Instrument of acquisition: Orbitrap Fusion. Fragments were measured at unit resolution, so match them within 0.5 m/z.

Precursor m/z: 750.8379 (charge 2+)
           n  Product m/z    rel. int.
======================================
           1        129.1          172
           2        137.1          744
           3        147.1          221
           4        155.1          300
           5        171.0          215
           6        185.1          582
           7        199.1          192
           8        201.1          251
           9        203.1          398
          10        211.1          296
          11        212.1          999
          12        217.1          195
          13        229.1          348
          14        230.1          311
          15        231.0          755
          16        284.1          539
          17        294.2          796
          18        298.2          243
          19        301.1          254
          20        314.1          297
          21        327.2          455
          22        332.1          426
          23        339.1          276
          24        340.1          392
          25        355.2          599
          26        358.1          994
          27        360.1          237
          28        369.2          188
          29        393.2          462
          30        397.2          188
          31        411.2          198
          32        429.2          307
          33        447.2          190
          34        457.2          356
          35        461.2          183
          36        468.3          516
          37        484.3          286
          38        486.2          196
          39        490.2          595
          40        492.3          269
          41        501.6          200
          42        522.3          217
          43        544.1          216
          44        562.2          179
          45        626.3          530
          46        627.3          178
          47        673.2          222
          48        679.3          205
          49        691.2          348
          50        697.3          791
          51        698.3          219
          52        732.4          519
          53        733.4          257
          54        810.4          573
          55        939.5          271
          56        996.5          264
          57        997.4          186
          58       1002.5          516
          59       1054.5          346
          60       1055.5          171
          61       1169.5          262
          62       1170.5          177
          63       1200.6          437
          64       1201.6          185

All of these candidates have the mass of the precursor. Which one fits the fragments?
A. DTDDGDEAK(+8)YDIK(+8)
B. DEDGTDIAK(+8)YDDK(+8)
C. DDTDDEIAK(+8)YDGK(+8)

Best fit: C
b and y ion matches: 7 for A, 3 for B and 15 for C.

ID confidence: 99%
What each peak is: 137.1 y1-H2O, 155.1 y1, 203.1 a2, 212.1 y2, 231.0 b2, 314.1 b3-H2O, 327.2 y3, 332.1 b3, 429.2 b4-H2O, 447.2 b4, 490.2 y4, 544.1 b5-H2O, 562.2 b5, 626.3 y5, 627.3 y5 13C, 673.2 b6-H2O, 691.2 b6, 697.3 y6, 698.3 y6 13C, 810.4 y7, 939.5 y8, 1054.5 y9, 1055.5 y9 13C, 1169.5 y10, 1170.5 y10 13C